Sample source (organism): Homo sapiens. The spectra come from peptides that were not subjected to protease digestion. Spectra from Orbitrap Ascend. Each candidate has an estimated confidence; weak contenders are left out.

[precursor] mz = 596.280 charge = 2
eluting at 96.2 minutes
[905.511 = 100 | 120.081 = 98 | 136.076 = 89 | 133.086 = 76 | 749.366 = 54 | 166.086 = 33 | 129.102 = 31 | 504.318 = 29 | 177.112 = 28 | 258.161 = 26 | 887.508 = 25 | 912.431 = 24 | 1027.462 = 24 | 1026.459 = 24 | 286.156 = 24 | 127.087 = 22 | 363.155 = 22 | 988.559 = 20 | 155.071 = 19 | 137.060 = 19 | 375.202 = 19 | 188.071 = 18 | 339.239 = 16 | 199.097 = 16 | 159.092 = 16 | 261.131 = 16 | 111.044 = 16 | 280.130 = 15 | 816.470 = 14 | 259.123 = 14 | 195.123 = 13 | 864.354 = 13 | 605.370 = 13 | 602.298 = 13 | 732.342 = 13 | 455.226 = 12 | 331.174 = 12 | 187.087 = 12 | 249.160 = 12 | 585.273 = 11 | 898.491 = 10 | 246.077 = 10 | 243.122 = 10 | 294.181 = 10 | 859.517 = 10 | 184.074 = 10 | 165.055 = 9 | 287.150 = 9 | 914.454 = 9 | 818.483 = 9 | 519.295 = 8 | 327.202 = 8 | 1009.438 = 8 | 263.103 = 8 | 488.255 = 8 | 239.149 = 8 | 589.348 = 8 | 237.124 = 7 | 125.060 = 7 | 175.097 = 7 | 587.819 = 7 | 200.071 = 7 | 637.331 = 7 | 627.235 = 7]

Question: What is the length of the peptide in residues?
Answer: The peptide is 9 residues long.

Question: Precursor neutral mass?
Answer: Applying (m/z − 1.00728) × 2 yields 1190.545 Da.

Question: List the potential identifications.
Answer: KMLDNFYNF
Est. probability: 0.99
Could also be: nothing close

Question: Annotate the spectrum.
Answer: y1 = 166.086, y2 = 280.130, b4 = 488.255, b5 = 602.298, b6 = 749.366, b7 = 912.431, y2-NH3 = 263.103, b5-NH3 = 585.273, b6-NH3 = 732.342, b8-NH3 = 1009.438, F immonium = 120.081, Y immonium = 136.076